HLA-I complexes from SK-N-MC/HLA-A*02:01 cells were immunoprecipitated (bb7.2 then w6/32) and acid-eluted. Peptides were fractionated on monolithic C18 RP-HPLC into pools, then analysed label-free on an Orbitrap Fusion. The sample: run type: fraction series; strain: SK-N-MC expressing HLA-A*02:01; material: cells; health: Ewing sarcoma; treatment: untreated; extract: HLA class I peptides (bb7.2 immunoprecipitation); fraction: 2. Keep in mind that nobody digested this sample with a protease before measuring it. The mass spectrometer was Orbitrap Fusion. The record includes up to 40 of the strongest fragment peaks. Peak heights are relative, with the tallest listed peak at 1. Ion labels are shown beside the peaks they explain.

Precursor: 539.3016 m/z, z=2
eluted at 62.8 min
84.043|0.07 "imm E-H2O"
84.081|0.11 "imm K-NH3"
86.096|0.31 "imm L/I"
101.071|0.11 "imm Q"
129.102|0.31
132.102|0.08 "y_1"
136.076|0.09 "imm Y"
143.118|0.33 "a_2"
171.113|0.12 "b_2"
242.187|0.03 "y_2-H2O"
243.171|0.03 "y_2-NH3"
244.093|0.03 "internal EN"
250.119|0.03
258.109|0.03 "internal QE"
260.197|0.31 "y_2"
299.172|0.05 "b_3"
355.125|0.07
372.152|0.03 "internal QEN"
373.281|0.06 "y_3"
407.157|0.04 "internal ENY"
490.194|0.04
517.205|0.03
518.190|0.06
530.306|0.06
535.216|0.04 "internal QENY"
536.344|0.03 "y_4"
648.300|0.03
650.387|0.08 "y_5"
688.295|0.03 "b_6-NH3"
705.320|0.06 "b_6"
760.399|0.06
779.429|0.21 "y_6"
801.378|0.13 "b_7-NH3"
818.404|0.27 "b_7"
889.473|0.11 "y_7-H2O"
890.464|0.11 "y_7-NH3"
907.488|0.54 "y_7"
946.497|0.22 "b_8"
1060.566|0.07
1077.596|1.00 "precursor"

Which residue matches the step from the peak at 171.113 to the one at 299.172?
Gap 128.059: glutamine (Q), residue mass 128.059.

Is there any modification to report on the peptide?
No, none.

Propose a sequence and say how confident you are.
GLQENYIKI
Estimated probability: 0.99

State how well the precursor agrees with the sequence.
Calc. m/z 539.3006, error +1.9 ppm.

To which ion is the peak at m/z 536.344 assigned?
It is y_4 at m/z 536.344: the last 4 residues (YIKI), charge 1+.

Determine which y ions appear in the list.
y1, y2, y3, y4, y5, y6 and y7.

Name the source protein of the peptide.
NEDD8 ultimate buster 1 (NUB1, Q9Y5A7), residues 121 to 129.